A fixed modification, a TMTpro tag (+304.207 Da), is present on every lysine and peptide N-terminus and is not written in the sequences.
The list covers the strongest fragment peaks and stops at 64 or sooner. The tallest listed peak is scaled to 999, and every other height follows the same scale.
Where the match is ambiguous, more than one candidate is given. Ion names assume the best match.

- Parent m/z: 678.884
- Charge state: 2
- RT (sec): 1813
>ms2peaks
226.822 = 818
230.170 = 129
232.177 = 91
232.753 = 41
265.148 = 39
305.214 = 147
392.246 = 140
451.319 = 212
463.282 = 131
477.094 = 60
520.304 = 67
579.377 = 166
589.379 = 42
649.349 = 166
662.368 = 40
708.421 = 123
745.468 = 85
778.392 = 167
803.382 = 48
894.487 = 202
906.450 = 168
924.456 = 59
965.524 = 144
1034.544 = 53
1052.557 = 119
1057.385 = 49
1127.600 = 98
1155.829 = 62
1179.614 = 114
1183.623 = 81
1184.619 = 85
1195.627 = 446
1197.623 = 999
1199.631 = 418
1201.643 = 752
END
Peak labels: y1 +K = 451.319, y2 +Q = 579.377, y3 +E = 708.421, y5 +GE = 894.487, y6 +A = 965.524, b1 +S = 392.246, b2 +A = 463.282, b3 +G = 520.304, b4 +E = 649.349, b5 +E = 778.392, b6 +Q = 906.450, whole tag = 305.214
ID: SAGEEQK
Est. probability: 0.99
Calculated mass: 1355.7542 Da
Neutral mass: 1355.753 Da
Order not shown by the fragments: none

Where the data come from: Cleavage enzyme: trypsin. What were the spectra measured on? Orbitrap Fusion Lumos.